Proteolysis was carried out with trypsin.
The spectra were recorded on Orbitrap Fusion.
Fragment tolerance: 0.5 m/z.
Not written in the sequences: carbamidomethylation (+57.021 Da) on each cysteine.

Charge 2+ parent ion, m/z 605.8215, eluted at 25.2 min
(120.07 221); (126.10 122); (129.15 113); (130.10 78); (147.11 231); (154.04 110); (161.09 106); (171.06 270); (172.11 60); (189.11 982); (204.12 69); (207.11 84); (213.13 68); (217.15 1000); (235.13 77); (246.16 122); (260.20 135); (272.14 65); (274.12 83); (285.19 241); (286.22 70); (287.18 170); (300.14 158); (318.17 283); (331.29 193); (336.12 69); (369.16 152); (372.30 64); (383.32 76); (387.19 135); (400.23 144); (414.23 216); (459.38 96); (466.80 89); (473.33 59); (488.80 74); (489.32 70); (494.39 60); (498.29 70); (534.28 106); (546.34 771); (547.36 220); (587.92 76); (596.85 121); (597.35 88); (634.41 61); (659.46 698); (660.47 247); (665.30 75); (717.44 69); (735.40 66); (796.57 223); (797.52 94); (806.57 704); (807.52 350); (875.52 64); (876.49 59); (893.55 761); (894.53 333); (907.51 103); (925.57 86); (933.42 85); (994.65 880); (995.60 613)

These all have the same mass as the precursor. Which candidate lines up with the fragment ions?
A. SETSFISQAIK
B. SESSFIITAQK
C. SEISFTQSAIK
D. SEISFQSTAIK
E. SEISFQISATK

A, which is SETSFISQAIK. Counting the matched b and y ions gives 13 for A, 4 for B, 8 for C, 5 for D and 4 for E.

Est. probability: 0.99
Fragment assignments:
y1+: 147.11
y2+: 260.20
y3+: 331.29
y4+: 459.38
y5+: 546.34
y6+: 659.46
y7+: 806.57
y8+: 893.55
y9+: 994.65
b2+: 217.15
b3+: 318.17
b6+: 665.30
y1-H2O+: 129.15
y8-H2O+: 875.52
y9-H2O++: 488.80
b3-H2O+: 300.14
b4-H2O+: 387.19
b5-H2O+: 534.28
b7-NH3+: 735.40
b9-H2O+: 933.42
a2+: 189.11
p-H2O++: 596.85
imm. F: 120.07
y5+ 13C: 547.36
y6+ 13C: 660.47
y7+ 13C: 807.52
y8+ 13C: 894.53
y9+ 13C: 995.60